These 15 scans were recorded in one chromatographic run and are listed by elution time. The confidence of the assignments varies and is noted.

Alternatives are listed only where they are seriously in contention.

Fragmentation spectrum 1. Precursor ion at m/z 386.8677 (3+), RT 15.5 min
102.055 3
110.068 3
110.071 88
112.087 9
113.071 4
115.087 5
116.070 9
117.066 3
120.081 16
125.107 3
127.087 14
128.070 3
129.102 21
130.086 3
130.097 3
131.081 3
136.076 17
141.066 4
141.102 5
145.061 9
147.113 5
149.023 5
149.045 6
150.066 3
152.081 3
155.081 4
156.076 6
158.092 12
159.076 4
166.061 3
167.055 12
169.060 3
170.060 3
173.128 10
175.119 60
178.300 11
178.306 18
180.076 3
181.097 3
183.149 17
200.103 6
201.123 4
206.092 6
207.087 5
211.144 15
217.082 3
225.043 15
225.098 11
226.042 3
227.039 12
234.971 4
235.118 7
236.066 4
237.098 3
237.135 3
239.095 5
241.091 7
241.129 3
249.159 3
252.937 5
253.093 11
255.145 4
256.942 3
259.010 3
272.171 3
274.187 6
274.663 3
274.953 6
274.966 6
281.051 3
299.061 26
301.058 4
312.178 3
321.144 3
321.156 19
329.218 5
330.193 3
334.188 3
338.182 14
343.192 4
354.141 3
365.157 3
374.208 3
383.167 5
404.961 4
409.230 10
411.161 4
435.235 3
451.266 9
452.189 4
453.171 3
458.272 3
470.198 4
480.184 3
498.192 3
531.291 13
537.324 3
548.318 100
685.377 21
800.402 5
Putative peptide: LSGTDHPIYR
Assignment confidence: firm
Other contenders: none in contention
Fragment ions: y4+ 548.318, immonium H 110.071, y1+ 175.119, y5+ 685.377, y2-NH3+ 321.156, immonium Y 136.076, int PI-CO 183.149, int PI 211.144, y2+ 338.182, y4-NH3+ 531.291, y1-NH3+ 158.092, int DH 253.093, int DH-CO 225.098, a2+ 173.128, immonium R-NH3 112.087, y3+ 451.266, int SG 145.061, int HP 235.118, y6+ 800.402, int GTDH 411.161, y5++ 343.192, int GT-H2O 141.066, int GT 159.076, b2+ 201.123, int PIY 374.208, int TDH 354.141, int GT-CO 131.081, int TD 217.082, int SG-CO 117.066, y4++ 274.663

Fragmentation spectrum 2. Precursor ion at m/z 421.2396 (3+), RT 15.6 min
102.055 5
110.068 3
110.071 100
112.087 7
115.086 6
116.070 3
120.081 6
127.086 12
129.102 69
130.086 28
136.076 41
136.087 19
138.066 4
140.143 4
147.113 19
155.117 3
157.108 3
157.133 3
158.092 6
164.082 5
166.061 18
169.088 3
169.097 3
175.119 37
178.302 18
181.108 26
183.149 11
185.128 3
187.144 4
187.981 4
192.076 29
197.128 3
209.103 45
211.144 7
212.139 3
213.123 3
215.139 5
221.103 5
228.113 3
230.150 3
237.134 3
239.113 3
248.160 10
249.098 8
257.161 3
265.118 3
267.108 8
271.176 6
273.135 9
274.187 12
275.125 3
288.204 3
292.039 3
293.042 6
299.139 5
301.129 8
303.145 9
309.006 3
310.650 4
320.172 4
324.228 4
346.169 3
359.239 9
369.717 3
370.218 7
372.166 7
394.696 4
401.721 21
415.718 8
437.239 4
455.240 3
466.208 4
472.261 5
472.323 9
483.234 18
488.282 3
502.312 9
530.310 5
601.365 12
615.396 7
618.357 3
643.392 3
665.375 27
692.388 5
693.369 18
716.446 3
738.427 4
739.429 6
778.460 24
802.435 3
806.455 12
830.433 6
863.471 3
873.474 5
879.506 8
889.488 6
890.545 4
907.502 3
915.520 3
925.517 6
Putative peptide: AHYYRPILTK
Assignment confidence: good
Other contenders: none in contention
Fragment ions: immonium H 110.071, y1-H2O+ 129.102, b2+ 209.103, immonium Y 136.076, y1-NH3+ 130.086, a2+ 181.108, y1+ 147.113, int YYR 483.234, y2+ 248.160, b3+ 372.166, immonium R-NH3 112.087, int YRPI 530.310, int PIL 324.228, y7+ 890.545, b6++ 394.696, y2-NH3++ 116.070, y2-H2O+ 230.150, b5++ 346.169

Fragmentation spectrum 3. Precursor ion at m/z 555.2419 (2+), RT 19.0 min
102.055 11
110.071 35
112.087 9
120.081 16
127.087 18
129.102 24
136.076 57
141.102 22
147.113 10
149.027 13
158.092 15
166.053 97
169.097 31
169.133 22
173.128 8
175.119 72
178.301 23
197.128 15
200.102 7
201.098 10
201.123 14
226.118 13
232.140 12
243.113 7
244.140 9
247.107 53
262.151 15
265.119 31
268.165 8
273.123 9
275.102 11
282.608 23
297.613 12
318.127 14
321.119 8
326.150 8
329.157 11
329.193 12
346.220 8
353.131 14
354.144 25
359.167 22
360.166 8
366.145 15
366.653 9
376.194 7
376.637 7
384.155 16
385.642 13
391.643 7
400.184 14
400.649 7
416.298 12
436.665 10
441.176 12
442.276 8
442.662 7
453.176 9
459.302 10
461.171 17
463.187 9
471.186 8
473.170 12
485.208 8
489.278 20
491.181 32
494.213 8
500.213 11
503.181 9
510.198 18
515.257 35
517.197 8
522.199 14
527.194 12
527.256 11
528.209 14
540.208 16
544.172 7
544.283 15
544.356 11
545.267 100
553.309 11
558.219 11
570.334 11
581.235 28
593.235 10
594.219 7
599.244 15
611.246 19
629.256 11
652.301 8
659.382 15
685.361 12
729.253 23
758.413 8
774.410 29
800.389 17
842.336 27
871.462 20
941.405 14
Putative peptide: unassigned

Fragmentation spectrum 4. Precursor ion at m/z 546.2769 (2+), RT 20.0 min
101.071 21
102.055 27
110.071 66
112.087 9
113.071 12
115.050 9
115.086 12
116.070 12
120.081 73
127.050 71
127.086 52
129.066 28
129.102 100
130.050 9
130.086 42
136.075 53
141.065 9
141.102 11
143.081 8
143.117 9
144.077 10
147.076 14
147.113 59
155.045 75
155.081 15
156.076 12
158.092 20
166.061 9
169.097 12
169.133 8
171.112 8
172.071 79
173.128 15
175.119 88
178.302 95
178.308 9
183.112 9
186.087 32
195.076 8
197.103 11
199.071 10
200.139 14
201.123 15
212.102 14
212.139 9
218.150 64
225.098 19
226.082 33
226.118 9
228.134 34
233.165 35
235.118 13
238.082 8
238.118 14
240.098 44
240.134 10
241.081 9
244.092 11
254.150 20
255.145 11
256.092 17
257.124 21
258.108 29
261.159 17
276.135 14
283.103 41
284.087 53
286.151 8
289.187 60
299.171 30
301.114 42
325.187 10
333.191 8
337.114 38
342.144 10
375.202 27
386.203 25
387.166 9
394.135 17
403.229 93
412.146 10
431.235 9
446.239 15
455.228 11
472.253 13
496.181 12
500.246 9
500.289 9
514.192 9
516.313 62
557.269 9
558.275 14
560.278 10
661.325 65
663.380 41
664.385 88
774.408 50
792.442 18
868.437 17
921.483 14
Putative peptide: [+42.0106]-M[+15.9949]KLTEQQR
Assignment confidence: fair
Other contenders: none in contention
Fragment ions: y1+ 175.119, b5+ 661.325, y6+ 774.408, immonium E 102.055, immonium Q 101.071, b2-CH4SO+ 254.150, y1-NH3+ 158.092, y4+ 560.278, immonium R-NH3 112.087, b3+ 431.235, y2-NH3+ 286.151

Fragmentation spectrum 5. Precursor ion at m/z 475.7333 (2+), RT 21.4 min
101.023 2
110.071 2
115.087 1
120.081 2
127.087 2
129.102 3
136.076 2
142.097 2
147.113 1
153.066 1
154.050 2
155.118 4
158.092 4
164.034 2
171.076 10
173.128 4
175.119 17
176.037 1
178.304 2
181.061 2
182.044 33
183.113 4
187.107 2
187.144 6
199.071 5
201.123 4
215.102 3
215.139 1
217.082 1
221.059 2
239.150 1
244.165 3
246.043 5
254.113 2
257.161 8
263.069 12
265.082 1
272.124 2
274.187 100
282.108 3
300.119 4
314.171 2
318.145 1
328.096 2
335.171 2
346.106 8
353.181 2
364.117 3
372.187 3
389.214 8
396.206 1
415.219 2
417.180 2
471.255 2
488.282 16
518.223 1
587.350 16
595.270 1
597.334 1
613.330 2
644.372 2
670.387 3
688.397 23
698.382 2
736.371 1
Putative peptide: DM[+15.9949]TVVDVR
Assignment confidence: firm
Other contenders: none in contention
Fragment ions: y2+ 274.187, y6+ 688.397, y1+ 175.119, y4+ 488.282, y5+ 587.350, b2+ 263.069, b3-H2O+ 346.106, y2-NH3+ 257.161, y3+ 389.214, b2-CH4SO+ 199.071, int TV-CO 173.128, b3-CH4SO+ 300.119, int TV 201.123, y1-NH3+ 158.092, int TV-H2O 183.113, int VD 215.102, b3+ 364.117, y6-H2O+ 670.387, y3-NH3+ 372.187, int VD-CO 187.107, int VVD 314.171, int TVVD 415.219, y4-NH3+ 471.255

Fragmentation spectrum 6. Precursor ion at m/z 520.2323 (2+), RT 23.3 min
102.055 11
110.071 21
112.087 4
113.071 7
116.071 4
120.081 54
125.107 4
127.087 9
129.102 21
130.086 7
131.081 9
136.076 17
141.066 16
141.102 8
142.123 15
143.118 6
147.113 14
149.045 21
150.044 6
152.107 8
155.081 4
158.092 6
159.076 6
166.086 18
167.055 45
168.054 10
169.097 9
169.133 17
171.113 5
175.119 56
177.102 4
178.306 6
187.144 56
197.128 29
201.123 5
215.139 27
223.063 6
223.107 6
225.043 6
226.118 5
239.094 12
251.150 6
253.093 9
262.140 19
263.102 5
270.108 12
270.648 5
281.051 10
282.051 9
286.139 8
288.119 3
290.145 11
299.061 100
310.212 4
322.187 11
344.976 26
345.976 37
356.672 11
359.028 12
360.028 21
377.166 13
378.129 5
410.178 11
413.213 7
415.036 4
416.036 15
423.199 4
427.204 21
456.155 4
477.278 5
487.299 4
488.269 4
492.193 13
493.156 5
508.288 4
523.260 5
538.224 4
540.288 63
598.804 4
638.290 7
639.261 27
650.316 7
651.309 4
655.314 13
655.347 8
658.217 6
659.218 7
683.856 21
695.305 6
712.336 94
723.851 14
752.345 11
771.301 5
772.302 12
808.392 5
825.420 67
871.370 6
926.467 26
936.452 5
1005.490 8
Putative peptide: GTEIFDDDK
Assignment confidence: good
Other contenders: none in contention
Fragment ions: immonium F 120.081, y5+ 639.261, y1-H2O+ 129.102, y2+ 262.140, b2-H2O+ 141.066, y1+ 147.113, y4+ 492.193, y3+ 377.166, b3-H2O+ 270.108, immonium E 102.055, y6+ 752.345, a2+ 131.081, y1-NH3+ 130.086, b2+ 159.076, b3+ 288.119

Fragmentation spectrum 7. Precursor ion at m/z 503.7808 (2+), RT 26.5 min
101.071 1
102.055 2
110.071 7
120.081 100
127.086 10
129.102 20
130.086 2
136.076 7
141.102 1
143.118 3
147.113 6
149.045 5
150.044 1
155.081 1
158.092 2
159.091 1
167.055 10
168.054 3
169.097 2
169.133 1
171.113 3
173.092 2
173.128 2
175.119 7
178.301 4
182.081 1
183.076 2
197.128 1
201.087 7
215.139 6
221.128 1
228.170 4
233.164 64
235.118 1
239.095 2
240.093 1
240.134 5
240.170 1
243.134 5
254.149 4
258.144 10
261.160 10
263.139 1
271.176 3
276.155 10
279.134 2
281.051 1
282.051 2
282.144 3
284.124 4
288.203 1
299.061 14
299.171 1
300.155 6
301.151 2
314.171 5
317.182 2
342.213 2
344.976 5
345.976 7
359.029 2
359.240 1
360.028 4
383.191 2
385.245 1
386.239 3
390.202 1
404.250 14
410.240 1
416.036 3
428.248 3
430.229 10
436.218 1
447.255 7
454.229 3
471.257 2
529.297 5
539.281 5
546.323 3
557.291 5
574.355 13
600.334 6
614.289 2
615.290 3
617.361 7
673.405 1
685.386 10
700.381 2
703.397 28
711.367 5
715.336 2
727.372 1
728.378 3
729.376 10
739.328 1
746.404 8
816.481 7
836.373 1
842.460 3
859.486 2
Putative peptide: none found

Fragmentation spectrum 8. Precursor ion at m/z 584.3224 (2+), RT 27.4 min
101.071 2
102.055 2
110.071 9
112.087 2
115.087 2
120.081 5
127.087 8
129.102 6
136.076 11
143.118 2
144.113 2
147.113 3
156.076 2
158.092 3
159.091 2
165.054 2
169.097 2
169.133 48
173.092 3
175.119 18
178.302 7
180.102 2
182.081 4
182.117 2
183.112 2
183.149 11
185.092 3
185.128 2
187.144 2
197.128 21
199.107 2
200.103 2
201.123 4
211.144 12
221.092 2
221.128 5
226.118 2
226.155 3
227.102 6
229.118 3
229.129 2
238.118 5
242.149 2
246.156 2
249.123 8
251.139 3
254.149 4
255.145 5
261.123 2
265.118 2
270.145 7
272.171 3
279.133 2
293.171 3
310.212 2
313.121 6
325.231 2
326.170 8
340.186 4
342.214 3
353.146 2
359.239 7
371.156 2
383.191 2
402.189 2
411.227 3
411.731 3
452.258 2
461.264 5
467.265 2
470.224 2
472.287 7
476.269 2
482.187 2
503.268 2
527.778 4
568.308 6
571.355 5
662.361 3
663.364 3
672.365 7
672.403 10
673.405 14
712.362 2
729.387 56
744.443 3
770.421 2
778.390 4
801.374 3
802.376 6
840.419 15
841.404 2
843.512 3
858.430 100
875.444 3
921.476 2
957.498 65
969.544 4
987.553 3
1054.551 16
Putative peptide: LPENLESIPR
Assignment confidence: tentative
Other contenders: none in contention
Fragment ions: y8+ 957.498, y1+ 175.119, y9+ 1054.551, b2+ 211.144, a2+ 183.149, y4+ 472.287, y2-NH3+ 255.145, b3+ 340.186, y9++ 527.778, y1-NH3+ 158.092, y2+ 272.171, immonium R-NH3 112.087, immonium E 102.055

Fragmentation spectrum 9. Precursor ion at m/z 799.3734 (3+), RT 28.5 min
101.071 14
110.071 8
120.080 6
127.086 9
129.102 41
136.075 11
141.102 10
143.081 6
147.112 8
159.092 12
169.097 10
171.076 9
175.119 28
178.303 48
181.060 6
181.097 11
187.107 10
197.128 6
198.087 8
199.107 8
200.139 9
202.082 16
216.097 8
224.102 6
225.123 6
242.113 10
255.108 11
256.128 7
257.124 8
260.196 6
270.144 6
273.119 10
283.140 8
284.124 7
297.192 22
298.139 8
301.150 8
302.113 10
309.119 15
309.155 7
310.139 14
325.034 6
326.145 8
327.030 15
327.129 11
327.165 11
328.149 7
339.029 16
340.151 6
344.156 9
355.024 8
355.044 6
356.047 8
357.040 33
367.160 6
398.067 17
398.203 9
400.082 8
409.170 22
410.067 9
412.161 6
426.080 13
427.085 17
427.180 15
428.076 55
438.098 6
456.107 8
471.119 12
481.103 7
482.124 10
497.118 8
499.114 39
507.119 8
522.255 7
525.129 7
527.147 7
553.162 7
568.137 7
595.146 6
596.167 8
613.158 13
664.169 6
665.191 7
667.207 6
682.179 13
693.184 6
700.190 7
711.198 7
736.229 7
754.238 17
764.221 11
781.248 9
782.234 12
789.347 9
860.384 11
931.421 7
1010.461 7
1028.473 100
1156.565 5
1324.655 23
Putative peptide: ESQWDVPTEPAKPAAGSGSGGPDR
Assignment confidence: good
Other contenders: none in contention
Fragment ions: y12+ 1028.473, y1+ 175.119, y15+ 1324.655, immonium Q 101.071, immonium W 159.092, y10+ 860.384, b3-H2O+ 327.129, y2-NH3+ 273.119, y9+ 789.347, y11+ 931.421, y12-H2O+ 1010.461, y13+ 1156.565

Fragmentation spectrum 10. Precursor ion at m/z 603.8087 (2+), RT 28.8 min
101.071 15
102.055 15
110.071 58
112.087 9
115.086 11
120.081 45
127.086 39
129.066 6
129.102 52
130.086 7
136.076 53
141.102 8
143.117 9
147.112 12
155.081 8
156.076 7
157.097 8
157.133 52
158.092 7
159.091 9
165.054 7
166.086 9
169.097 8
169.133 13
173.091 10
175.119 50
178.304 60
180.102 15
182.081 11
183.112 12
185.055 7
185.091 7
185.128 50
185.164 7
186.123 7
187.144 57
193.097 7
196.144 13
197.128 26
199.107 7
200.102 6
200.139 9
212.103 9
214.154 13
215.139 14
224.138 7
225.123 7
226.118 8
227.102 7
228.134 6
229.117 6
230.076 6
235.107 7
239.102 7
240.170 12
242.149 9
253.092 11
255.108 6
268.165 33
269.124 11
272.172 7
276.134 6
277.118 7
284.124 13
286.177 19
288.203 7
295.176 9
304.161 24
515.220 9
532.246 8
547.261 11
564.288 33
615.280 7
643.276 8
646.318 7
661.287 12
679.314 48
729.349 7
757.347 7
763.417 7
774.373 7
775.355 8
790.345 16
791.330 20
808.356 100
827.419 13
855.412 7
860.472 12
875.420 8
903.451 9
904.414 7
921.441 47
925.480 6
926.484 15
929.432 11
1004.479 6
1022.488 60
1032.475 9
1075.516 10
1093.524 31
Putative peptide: LAFTQEDNIR
Assignment confidence: good
Other contenders: none in contention
Fragment ions: y8+ 1022.488, a2+ 157.133, y1+ 175.119, b2+ 185.128, immonium F 120.081, y9+ 1093.524, immonium Q 101.071, immonium E 102.055, y9++ 547.261, y9-H2O+ 1075.516, immonium R-NH3 112.087, y7+ 875.420, y6+ 774.373, y2+ 288.203, y1-NH3+ 158.092, y6-NH3+ 757.347, y5+ 646.318, y8-H2O+ 1004.479

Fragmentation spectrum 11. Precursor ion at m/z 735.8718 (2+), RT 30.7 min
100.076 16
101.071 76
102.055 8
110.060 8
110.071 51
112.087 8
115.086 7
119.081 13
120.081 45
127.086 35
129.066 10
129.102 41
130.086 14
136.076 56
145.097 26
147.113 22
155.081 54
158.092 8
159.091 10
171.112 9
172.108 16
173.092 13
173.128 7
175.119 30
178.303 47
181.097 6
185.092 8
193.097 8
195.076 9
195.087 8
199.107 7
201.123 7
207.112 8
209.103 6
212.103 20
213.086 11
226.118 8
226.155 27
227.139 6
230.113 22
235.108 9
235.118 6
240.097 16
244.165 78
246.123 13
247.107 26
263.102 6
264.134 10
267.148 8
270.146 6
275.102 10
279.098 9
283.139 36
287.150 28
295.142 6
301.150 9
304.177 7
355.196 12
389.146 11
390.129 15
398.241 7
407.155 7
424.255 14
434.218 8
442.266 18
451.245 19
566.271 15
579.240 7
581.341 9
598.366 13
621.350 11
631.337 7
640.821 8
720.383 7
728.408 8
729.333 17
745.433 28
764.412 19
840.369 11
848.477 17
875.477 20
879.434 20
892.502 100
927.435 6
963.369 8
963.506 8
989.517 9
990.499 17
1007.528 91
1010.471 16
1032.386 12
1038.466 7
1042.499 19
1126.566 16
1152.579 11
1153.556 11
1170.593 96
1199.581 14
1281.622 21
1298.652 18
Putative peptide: ATQYDFFRPTPK
Assignment confidence: firm
Other contenders: none in contention
Fragment ions: y7+ 892.502, y9+ 1170.593, y8+ 1007.528, y2+ 244.165, immonium Q 101.071, immonium Y 136.076, b2-H2O+ 155.081, immonium F 120.081, y1-H2O+ 129.102, b3-H2O+ 283.139, y6+ 745.433, y2-H2O+ 226.155, a2+ 145.097, y1+ 147.113, int TQ 230.113, y10-NH3+ 1281.622, int TQ-H2O 212.103, y7-NH3+ 875.477, int FFR 451.245, y10+ 1298.652, y4+ 442.266, y8-NH3+ 990.499, int DFFR 566.271, y4-H2O+ 424.255, y1-NH3+ 130.086, y5+ 598.366, b2+ 173.092, y9-NH3+ 1153.556, y9-H2O+ 1152.579, int YD 279.098, b3+ 301.150, int DF-CO 235.108, y5-NH3+ 581.341, y8-H2O+ 989.517, int PT-CO 171.112, immonium R-NH3 112.087, y10-H2O++ 640.821, int FF-CO 267.148, y6-NH3+ 728.408, b5+ 579.240, int QYD 407.155, int FR 304.177, int PT 199.107, int DF 263.102, y2-NH3+ 227.139, int PT-H2O 181.097, int FF 295.142

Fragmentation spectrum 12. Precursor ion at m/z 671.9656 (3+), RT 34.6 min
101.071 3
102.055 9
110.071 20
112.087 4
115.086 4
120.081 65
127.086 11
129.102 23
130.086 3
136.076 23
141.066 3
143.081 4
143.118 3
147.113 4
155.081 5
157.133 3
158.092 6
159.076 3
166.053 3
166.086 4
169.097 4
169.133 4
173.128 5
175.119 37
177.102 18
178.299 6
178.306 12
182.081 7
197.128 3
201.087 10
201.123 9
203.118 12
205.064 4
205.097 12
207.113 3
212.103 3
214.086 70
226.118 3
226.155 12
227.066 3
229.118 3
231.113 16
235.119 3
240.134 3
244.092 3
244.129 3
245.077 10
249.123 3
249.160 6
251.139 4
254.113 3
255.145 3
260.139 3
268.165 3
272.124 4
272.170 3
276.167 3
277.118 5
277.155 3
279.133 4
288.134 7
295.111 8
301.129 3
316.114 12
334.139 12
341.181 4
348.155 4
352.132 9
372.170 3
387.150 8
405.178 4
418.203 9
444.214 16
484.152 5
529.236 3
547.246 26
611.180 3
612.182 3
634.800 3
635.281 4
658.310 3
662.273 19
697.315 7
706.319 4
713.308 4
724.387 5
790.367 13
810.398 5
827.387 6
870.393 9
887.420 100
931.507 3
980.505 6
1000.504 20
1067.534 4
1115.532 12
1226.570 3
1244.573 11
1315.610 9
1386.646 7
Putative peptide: unknown

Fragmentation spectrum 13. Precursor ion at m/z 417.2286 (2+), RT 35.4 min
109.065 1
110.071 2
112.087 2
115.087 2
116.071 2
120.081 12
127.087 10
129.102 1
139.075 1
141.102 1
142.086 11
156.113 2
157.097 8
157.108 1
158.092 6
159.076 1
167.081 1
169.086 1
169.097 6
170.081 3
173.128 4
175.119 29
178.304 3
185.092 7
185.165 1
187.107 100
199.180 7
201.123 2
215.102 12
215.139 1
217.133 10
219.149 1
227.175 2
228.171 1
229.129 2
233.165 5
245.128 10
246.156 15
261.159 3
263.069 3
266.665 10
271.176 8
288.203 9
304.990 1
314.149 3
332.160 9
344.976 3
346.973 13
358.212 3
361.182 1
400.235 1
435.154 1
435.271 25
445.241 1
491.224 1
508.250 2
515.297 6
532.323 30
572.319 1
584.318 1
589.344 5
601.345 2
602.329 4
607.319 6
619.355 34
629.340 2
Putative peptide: DVSPFLR
Assignment confidence: good
Other contenders: none in contention
Fragment ions: a2+ 187.107, y5+ 619.355, y4+ 532.323, y1+ 175.119, y3+ 435.271, immonium F 120.081, b2+ 215.102, int PF 245.128, int PF-CO 217.133, y4++ 266.665, int SPF 332.160, y2+ 288.203, y2-NH3+ 271.176, int SP-CO 157.097, int SP 185.092, y4-NH3+ 515.297, y1-NH3+ 158.092, int FL-CO 233.165, y5-NH3+ 602.329, int SPF-H2O 314.149, int PFL 358.212, int FL 261.159, y5-H2O+ 601.345, immonium R-NH3 112.087, int SP-H2O 167.081, int SPFL 445.241, y1-H2O+ 157.108

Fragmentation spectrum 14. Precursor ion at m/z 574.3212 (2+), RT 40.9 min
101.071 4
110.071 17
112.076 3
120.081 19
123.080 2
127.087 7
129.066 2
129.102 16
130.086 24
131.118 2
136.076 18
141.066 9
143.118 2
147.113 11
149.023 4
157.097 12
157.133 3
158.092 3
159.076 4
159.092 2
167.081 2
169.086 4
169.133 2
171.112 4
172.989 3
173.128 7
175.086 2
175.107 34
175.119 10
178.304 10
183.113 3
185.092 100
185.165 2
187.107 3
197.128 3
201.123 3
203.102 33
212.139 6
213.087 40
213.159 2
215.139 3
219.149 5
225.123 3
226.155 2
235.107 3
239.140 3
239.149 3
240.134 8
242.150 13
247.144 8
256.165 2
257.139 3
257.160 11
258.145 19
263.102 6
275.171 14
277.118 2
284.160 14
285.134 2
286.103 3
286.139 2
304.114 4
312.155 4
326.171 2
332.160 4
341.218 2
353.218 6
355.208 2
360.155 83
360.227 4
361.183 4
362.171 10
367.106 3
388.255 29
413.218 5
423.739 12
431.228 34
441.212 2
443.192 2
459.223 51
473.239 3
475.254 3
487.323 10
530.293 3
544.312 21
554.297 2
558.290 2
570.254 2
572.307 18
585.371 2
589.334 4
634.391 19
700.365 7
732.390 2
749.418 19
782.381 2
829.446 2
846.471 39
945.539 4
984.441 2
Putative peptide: TTVPDFVLQK
Assignment confidence: firm
Other contenders: none in contention
Fragment ions: b2-H2O+ 185.092, int PDF 360.155, int VPDF 459.223, int PD 213.087, y7+ 846.471, a2+ 175.107, b2+ 203.102, y3+ 388.255, y1-NH3+ 130.086, immonium F 120.081, y2-NH3+ 258.145, y5+ 634.391, y6+ 749.418, int PDFVL 572.307, y1-H2O+ 129.102, b3-H2O+ 284.160, y2+ 275.171, int LQ 242.150, y7++ 423.739, y2-H2O+ 257.160, y1+ 147.113, int DFV 362.171, y4+ 487.323, int FV 247.144, int PDFVLQ 700.365, int TV-CO 173.128, int DF 263.102, int FV-CO 219.149, immonium Q 101.071, int VPD 312.155, y8+ 945.539, int FVL 360.227, int VP 197.128, int DF-CO 235.107, int TV 201.123, int DFVL 475.254, int TV-H2O 183.113, int VP-CO 169.133, int VL 213.159, int VL-CO 185.165, y7-NH3+ 829.446, int VLQ 341.218, y6-NH3+ 732.390

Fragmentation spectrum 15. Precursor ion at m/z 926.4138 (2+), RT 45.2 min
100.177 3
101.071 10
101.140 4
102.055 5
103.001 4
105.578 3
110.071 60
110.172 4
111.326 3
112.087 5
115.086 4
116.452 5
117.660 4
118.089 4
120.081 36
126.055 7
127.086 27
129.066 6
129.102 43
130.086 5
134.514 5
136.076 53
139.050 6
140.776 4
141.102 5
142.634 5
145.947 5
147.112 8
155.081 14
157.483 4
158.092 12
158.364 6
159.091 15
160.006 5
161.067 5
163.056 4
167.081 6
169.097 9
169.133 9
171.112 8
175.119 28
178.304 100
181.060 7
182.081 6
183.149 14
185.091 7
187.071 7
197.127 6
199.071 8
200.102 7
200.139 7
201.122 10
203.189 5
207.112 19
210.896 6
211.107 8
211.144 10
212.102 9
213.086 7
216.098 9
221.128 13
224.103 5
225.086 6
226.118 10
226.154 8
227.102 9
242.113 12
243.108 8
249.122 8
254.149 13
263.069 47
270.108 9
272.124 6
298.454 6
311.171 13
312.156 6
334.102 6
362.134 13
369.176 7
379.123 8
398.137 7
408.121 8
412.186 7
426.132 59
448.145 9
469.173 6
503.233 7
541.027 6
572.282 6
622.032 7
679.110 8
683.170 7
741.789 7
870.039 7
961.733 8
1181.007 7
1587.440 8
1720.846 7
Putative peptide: no peptide assigned

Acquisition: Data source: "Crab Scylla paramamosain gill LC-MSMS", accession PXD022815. Sample source (organism): Scylla paramamosain. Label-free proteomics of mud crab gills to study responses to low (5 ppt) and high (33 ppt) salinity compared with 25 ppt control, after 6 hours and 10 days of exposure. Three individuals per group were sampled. The protease used was trypsin. Peptides were fragmented with HCD and the spectra were recorded on Orbitrap Fusion Lumos.